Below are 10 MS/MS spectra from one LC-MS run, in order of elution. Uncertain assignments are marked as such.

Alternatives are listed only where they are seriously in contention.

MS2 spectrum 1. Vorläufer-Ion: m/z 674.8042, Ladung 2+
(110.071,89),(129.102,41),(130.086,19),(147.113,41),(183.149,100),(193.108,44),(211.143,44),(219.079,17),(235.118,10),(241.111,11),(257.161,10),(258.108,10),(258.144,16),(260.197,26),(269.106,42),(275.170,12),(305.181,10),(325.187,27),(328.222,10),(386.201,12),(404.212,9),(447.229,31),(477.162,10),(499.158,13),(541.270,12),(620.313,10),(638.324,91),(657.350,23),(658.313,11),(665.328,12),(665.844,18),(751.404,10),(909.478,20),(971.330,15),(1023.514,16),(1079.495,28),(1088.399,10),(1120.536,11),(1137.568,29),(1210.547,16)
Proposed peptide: HMDDMGNSTVIK at M+1
How sure: 0.90
Ions assigned:
Imm-H	110.071
b2+	269.106
y1+	147.113
y1-H2O+	129.102
y10+	1079.495
y2+	260.197
y1-NH3+	130.086
y11+	1210.547
b9-H2O+	971.330
b4+	499.158
a2+	241.111
b10+	1088.399

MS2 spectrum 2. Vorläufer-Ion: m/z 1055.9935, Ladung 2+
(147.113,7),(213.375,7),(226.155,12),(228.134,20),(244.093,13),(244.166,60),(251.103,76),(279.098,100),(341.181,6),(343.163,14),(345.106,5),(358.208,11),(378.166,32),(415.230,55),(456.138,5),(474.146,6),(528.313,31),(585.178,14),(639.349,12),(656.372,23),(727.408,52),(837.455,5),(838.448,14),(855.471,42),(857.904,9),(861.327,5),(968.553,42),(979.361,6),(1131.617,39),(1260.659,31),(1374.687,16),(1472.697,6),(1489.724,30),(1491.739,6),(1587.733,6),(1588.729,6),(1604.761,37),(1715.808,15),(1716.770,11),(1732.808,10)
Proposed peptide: DYVQDN(deam)NEYLQAQIGNPK at M+1
How sure: 0.80
Alternatives: DYVQDNN(deam)EYLQAQIGNPK at M+1 0.10
Ions assigned under the best match:
b2+	279.098
a2+	251.103
y2+	244.166
y4+	415.230
y7+	727.408
y8+	855.471
y9+	968.553
y10+	1131.617
y14+	1604.761
b3+	378.166
y11+	1260.659
y5+	528.313
y13+	1489.724
y6+	656.372
internal-VQ	228.134
y8-NH3+	838.448
internal-VQD	343.163
internal-QD	244.093
y2-H2O+	226.155
y6-NH3+	639.349
y3+	358.208
y15+	1732.808
y15-H2O++	857.904
y1+	147.113
y13-NH3+	1472.697
y14-NH3+ isotope	1588.729
b8+	979.361
y14-NH3+	1587.733
internal-DN(deam)NE	474.146
y3-NH3+	341.181
internal-DN(deam)N	345.106

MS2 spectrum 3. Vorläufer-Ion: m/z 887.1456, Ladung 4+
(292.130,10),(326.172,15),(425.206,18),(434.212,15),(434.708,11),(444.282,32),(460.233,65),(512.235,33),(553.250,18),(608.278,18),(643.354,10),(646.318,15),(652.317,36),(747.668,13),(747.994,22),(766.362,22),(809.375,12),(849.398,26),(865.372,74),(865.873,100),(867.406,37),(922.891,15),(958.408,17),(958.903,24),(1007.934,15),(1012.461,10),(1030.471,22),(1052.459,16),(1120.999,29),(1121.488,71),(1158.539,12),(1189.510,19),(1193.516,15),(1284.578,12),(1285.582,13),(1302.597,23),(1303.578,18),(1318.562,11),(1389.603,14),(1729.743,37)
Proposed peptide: HTQWVNTYQGSPEVADPQDAEHNEYWPMGR at M+3
How sure: 0.99
Ions assigned:
y14++ isotope	865.873
y14++	865.372
y4+	460.233
b7+	867.406
y14+	1729.743
b5+	652.317
internal-PEVAD	512.235
y19++	1120.999
b7-H2O+	849.398
y16++ isotope	958.903
b11+	1302.597
b6+	766.362
b8+	1030.471
y9+	1189.510
b7-H2O++	425.206
b10++	608.278
b4+	553.250
y16++	958.408
y8+	1052.459
b7++	434.212
internal-PEV	326.172
y17++	1007.934
y15++	922.891
y5+	646.318
y11+	1389.603
b11-NH3+	1285.582
y19+++	747.668
y6+	809.375
b9+	1158.539
b11-H2O+	1284.578
y10+	1318.562
b8-H2O+	1012.461
internal-YQ	292.130

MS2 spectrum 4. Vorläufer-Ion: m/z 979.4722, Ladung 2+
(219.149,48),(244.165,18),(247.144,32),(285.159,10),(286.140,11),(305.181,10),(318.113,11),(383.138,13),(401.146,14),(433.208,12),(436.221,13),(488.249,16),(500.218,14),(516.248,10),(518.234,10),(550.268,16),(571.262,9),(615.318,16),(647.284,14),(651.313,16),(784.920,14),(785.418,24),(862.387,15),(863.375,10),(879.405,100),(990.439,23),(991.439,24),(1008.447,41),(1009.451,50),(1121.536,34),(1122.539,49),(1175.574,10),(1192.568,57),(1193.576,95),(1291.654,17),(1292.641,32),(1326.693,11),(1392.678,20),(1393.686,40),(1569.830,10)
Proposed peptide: FVEGMTVAIEPMTNMGTK at M+2
How sure: 0.99
Ions assigned:
y8+	879.405
y11+ isotope	1193.576
y11+	1192.568
y9+ isotope	1009.451
y10+ isotope	1122.539
a2+	219.149
y9+	1008.447
y13+ isotope	1393.686
y10+	1121.536
b2+	247.144
y9-H2O+ isotope	991.439
y9-H2O+	990.439
y13+	1392.678
y5+	550.268
y6+	651.313
y8-NH3+	862.387
b6-H2O+	647.284
y4+	436.221
b4+	433.208
internal-EGM	318.113
internal-VEG	286.140
y3+	305.181

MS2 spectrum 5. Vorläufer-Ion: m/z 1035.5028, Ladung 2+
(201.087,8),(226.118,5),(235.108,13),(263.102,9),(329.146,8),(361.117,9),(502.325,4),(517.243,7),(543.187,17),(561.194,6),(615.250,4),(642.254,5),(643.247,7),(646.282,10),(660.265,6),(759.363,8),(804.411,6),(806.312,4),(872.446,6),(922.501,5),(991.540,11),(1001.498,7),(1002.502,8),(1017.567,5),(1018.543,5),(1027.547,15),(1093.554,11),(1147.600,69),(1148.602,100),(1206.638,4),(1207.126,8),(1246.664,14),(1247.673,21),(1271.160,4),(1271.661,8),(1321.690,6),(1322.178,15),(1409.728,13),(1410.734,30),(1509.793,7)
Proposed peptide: EAMNDVYVPQYQELLEK at M+1
How sure: 0.90
Ions assigned:
y9+ isotope	1148.602
y9+	1147.600
y11+ isotope	1410.734
y10+ isotope	1247.673
b5-H2O+	543.187
y10+	1246.664
y11+	1409.728
internal-PQYQE	646.282
internal-MND	361.117
internal-PQYQEL	759.363
b2+	201.087
internal-NDV	329.146
b6-NH3+	643.247
internal-PQYQ	517.243
b5+	561.194
b6+	660.265
b6-H2O+	642.254
y7+	922.501
y4+	502.325
b7-NH3+	806.312

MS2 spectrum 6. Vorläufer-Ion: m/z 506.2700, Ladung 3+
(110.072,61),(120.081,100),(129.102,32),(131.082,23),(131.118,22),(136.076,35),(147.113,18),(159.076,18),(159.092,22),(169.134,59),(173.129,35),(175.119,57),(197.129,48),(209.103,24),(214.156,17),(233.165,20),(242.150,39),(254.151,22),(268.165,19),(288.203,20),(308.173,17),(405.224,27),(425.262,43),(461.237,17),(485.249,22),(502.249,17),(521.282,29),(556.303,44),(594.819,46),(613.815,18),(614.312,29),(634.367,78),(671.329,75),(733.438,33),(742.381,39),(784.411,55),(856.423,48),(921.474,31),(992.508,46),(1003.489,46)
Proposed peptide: ASLQLFNWMHLR at M+1
How sure: 0.99
Ions assigned:
Imm-F	120.081
Imm-H	110.072
y1+	175.119
y6+	856.423
y7+	1003.489
y4+	556.303
y3+	425.262
internal-LQ	242.150
y5+	742.381
y9-NH3++	614.312
a2+	131.082
Imm-W	159.092
b3-H2O+	254.151
y2+	288.203
b2+	159.076
internal-LQ-CO	214.156
y7++	502.249

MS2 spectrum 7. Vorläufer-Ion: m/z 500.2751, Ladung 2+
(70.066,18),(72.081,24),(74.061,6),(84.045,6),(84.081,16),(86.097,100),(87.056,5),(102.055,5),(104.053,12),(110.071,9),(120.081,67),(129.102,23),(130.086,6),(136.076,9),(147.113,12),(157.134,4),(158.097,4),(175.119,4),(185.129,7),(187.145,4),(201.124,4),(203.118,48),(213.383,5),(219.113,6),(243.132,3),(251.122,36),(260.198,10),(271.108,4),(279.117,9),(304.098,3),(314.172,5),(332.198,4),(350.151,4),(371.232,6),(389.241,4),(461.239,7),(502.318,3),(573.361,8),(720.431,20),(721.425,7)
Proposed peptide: FMFAIELK at M+1
How sure: 0.99
Ions assigned:
Imm-L/I	86.097
Imm-F	120.081
a2+	251.122
y1-H2O+	129.102
y6+	720.431
Imm-K-NH3	84.081
y1+	147.113
Imm-M	104.053
y2+	260.198
b2+	279.117
y5+	573.361
internal-AI	185.129
internal-FAIE	461.239
internal-FA	219.113
y1-NH3+	130.086
y3-H2O+	371.232
Imm-E-H2O	84.045
Imm-E	102.055
internal-AIE	314.172
y3+	389.241
internal-AI-CO	157.134
internal-FAI	332.198
y4+	502.318
internal-IE	243.132

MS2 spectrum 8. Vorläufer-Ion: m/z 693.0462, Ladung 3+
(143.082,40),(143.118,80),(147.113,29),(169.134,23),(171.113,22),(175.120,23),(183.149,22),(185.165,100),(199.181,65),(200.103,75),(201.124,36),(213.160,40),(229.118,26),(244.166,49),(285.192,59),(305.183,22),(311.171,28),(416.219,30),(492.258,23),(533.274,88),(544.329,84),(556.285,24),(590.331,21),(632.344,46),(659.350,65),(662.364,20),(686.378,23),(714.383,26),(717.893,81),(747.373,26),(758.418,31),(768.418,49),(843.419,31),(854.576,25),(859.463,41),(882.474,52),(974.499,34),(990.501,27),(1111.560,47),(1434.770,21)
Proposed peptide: AAGIDLTPILHQVDVPMGTK at M+1
How sure: 0.99
Ions assigned:
y5+	533.274
y13++	717.893
b3+	200.103
y16++	882.474
y14++	768.418
y10+	1111.560
y6+	632.344
b2+	143.082
y9+	974.499
y1+	147.113
b14-NH3++	714.383
y7+	747.373
y10++	556.285
y3+	305.183
y13+	1434.770

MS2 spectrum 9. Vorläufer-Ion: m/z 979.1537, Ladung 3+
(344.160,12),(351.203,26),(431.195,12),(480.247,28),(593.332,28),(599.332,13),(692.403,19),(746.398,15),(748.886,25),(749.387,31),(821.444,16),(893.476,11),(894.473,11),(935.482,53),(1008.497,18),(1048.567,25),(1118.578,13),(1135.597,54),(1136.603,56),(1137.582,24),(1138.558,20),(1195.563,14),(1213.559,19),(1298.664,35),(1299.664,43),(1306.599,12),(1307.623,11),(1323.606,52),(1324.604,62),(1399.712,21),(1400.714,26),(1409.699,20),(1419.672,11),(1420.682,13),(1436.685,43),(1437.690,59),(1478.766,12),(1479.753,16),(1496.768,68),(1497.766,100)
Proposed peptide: KNGIWFFDEGELPTYSLNEVIEGFK at M+3
How sure: 0.99
Ions assigned:
y13+ isotope	1497.766
y13+	1496.768
b11+ isotope	1324.604
b12+ isotope	1437.690
y10+ isotope	1136.603
y10+	1135.597
y8+	935.482
b11+	1323.606
b12+	1436.685
y11+ isotope	1299.664
y11+	1298.664
y13++ isotope	749.387
y5+	593.332
y4+	480.247
y3+	351.203
y12+ isotope	1400.714
y9+	1048.567
y13++	748.886
y12+	1399.712
y6+	692.403
b8+	1008.497
y13-NH3+	1479.753
y7+	821.444
b6+	746.398
y10-NH3+	1118.578
b5+	599.332
b12-NH3+ isotope	1420.682
y13-H2O+	1478.766
b7+ isotope	894.473
b12-NH3+	1419.672
b7+	893.476

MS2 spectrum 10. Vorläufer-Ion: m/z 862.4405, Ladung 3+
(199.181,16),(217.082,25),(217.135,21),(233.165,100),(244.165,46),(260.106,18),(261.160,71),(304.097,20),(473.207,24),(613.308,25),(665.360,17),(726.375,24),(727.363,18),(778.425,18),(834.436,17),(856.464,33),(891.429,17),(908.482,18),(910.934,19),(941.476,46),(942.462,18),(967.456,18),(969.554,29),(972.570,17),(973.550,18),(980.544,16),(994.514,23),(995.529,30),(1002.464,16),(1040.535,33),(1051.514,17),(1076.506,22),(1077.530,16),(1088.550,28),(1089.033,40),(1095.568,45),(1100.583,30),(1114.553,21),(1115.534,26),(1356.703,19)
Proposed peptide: FIFPPYDFSIANAMITNFHLPK at M+2
How sure: 0.85
Alternatives: FIFPPYDFSIAN(deam)AMITNFHLPK at M+1 0.05
The extra dalton could be deamidation or an isotope peak.
Protein: S-adenosylmethionine:tRNA ribosyltransferase-isomerase (queA, A0A1H4JHN1)
Ions assigned under the best match:
a2+	233.165
b2+	261.160
y2+	244.165
y7+	856.464
y9+	1100.583
y8+	969.554
y19++	1088.550
y12+	1356.703

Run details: The sample under study is from Maribacter sp. MAR_2009_72. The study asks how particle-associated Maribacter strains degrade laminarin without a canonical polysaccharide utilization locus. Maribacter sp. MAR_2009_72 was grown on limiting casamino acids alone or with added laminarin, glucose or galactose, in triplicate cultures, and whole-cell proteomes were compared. Sample conditions: strain: MAR_2009_72 (DSM 29384); material: cells; medium: HaHa_100V with 0.3 g/L casamino acids; treatment: galactose; dose: 2 g/L; time: harvest at OD600 0.25. The digest was prepared with trypsin. Note that the data were acquired on Q Exactive HF with HCD fragmentation.